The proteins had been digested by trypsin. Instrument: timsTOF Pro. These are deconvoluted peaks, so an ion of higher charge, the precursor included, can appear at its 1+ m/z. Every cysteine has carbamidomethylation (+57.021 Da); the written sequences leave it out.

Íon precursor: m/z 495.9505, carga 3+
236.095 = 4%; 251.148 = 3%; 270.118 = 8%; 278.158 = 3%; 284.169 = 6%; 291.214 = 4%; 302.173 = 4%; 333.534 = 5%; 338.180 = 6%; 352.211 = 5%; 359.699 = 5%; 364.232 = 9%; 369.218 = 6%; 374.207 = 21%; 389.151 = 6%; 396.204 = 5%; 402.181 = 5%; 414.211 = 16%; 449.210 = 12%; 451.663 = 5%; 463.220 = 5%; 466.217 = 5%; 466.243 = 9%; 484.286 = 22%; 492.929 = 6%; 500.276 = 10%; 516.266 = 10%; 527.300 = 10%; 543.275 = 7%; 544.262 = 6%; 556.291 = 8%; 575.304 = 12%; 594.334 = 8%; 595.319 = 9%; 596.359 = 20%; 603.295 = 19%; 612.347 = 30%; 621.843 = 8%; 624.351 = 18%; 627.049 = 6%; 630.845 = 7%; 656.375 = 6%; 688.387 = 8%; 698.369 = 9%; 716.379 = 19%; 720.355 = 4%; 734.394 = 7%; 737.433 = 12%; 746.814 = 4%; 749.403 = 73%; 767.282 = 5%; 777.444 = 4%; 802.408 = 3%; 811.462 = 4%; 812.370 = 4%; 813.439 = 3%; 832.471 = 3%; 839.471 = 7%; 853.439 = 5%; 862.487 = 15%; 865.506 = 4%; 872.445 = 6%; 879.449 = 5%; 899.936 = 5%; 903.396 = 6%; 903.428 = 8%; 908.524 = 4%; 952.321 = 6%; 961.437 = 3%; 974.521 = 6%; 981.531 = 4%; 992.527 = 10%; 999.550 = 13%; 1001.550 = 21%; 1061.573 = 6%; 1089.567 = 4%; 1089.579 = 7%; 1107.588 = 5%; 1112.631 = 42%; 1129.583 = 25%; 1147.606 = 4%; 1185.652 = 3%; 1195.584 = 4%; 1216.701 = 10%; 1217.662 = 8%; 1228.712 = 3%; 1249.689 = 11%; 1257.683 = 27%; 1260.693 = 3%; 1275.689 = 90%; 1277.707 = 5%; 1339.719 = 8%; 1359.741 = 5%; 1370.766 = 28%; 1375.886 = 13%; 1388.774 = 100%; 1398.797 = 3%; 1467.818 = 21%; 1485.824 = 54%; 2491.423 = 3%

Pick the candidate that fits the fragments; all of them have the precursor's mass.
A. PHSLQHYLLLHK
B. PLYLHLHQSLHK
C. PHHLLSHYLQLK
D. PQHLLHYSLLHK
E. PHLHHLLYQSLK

Choose B, PLYLHLHQSLHK. Count the b and y ions that match: 4 for A, 16 for B, 2 for C, 4 for D and 2 for E.

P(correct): 0.99
Peak annotations: 1388.774 y(11) | 1275.689 y(10) | 749.403 y(6) | 1485.824 prec | 1112.631 y(9) | 612.347 y(5) | 1370.766 y(11)-H2O | 1257.683 y(10)-H2O | 484.286 y(4) | 374.207 b(3) | 624.351 b(5) | 414.211 internal YLH | 862.487 y(7) | 999.550 y(8) | 737.433 b(6) | 516.266 internal HLHQ | 527.300 internal LYLH | 500.276 y(8)²⁺ | 466.243 internal LHQS | 595.319 y(5)-NH3 | 364.232 internal LHL | 594.334 y(5)-H2O | 1339.719 b(11) | 1089.579 b(9) | 284.169 y(2) | 338.180 internal SLH | 369.218 b(6)²⁺ | 981.531 y(8)-H2O | 1185.652 b(10)-NH3 | 251.148 internal LH